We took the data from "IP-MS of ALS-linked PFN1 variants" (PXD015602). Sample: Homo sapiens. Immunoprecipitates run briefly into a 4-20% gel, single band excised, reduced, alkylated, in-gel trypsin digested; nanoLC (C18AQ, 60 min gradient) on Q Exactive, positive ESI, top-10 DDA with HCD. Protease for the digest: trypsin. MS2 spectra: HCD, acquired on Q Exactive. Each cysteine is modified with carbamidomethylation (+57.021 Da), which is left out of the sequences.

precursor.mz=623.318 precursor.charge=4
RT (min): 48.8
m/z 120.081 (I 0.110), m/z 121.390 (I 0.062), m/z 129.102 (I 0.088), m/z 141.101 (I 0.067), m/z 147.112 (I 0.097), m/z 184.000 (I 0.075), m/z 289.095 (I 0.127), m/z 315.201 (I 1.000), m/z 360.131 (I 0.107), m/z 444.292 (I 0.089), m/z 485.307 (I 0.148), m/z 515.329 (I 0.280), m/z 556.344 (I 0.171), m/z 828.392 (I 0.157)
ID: AGCAVTSLLASELTKDDAMAAVPAK
Match confidence: fairly high, 90%
Close rivals: none in contention
Mods: only the fixed ones | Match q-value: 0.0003 | Taxon: Homo sapiens
Interpreted peaks: y1 147.112 | y3 315.201 | y5 485.307 | y6 556.344 | b3 289.095 | b4 360.131 | y1-H2O 129.102